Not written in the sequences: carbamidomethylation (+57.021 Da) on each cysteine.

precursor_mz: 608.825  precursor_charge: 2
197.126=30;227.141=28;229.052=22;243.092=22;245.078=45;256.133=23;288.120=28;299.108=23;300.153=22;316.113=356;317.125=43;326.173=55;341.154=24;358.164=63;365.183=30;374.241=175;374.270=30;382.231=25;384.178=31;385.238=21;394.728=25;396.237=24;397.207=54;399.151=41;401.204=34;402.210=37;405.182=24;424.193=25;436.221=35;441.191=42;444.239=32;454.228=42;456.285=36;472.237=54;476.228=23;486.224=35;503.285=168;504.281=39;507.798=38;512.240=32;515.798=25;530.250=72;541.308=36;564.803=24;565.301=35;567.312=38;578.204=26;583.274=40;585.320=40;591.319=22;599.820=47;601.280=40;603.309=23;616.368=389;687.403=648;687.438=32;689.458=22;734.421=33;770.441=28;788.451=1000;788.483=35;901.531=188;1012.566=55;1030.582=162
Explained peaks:
374.241	y4
503.285	y5 +E
616.368	y6 +I
687.403	y7 +A
788.451	y8 +T
394.728	y8++
901.531	y9 +L
1030.582	y10 +E
515.798	y10++
316.113	b3 +ADE
530.250	b5 +LT
601.280	b6 +A
770.441	y8-H2O
1012.566	y10-H2O
564.803	y11-NH3++
512.240	b5-H2O
583.274	b6-H2O
288.120	a3
599.820	precursor-H2O++
245.078	internal-DE
300.153	internal-IEG
358.164	internal-DEL
Proposed peptide: ADELTAIEGIGK (confidence 99%)
Molecular formula: C52H89N13O20 | Theoretical neutral mass: 1215.6347 Da | Matched intensity: 73% | Cleavages seen: 7 of 11 | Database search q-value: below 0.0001 | Protein: Conserved domain protein (BruAb1_0660, Q57E99) | Organism: Brucella abortus | Measured neutral mass: 1215.635 Da

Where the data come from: The sample under study is from Brucella abortus. Recorded for this sample: material: cell lysate; extract: Strep-tag affinity pull-down of MpcA (MagStrep XT beads). Protease for the digest: trypsin. Spectra from timsTOF Pro.